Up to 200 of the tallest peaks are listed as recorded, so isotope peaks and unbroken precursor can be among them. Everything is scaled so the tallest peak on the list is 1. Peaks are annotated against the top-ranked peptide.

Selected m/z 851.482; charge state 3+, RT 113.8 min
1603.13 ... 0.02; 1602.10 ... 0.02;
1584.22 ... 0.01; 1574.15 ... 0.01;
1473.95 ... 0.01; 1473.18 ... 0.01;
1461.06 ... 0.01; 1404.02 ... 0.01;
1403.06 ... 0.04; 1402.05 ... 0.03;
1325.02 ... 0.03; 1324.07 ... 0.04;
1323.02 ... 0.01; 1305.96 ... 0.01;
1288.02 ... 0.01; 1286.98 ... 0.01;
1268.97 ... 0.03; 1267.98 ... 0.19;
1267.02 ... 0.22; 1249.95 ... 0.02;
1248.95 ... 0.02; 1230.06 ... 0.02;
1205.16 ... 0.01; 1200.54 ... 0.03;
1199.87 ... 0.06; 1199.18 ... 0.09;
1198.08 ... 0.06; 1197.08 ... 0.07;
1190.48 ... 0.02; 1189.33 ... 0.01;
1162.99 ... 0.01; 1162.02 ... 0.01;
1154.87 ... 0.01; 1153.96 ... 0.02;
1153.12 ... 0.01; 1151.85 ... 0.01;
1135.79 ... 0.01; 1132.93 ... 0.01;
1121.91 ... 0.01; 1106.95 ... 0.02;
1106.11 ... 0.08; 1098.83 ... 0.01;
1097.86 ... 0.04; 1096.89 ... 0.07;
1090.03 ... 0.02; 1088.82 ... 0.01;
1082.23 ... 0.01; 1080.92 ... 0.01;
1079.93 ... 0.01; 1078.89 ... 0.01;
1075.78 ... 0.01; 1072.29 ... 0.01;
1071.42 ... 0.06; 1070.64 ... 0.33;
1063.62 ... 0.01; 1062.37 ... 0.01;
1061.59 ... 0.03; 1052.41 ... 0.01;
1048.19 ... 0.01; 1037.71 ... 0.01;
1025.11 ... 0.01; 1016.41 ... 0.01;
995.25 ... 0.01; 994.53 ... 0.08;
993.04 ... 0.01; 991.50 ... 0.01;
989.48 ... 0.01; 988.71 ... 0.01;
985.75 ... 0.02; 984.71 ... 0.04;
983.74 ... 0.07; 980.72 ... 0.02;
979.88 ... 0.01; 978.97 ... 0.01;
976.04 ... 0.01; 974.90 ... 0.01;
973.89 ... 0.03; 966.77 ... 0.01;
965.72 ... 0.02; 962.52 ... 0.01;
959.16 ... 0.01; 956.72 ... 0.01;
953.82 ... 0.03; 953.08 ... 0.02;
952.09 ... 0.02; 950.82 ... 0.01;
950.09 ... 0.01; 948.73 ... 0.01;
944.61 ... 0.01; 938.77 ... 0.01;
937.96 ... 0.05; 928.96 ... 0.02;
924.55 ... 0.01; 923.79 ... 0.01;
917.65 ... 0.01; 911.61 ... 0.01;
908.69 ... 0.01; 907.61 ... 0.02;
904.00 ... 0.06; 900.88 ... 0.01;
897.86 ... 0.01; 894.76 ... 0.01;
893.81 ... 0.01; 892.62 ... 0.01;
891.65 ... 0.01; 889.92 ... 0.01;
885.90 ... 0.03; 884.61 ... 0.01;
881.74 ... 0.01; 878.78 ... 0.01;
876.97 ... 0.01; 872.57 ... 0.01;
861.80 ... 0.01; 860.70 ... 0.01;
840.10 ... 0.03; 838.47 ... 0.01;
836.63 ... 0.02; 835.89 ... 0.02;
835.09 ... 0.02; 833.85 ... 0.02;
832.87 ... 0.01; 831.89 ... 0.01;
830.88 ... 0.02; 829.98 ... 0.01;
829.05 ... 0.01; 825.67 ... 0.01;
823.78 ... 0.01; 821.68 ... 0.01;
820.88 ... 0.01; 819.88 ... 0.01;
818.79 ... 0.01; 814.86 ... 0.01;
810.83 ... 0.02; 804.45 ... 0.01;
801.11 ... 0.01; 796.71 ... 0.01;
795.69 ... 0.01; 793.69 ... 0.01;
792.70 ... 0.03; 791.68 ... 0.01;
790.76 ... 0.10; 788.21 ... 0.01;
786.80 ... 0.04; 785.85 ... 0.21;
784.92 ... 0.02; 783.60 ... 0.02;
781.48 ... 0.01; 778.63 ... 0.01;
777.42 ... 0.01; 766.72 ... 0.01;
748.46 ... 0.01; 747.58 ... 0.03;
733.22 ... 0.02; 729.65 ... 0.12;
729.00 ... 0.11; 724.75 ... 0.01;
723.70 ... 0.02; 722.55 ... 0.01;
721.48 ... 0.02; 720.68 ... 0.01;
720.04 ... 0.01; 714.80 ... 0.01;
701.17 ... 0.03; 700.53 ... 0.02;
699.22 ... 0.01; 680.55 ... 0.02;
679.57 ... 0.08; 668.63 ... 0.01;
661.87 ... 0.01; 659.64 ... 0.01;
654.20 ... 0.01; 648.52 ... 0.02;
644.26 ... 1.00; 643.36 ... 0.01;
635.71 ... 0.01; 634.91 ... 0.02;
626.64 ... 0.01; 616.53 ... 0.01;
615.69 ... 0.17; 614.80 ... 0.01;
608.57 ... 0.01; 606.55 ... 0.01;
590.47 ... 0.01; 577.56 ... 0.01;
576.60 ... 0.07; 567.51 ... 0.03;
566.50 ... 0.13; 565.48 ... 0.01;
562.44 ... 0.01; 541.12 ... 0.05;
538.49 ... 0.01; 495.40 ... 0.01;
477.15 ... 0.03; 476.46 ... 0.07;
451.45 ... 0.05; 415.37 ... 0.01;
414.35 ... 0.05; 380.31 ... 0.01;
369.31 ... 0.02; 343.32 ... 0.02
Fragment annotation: 476.46 b3²⁺ | 644.26 y12-H2O²⁺ or y12-NH3²⁺ | 648.52 y6 | 747.58 y7 | 748.46 y7 13C | 790.76 b9²⁺ | 1070.64 y10-H2O
Best match: (tmtpro)-K(tmtpro)VDEAPSEDLLVAMALSR, probability 0.99
Theoretical neutral mass: 2551.4177 Da
Intensity explained: 26%
Bond coverage: 4 of 17
Taxon: Homo sapiens

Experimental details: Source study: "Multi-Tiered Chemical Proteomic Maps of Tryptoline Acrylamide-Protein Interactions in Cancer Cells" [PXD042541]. Taxon: Homo sapiens. Conditions of this sample: strain: Ramos; material: cells. The protease used was trypsin. Fragmentation type: CID. MS2 resolution: low (0.5 m/z tolerance).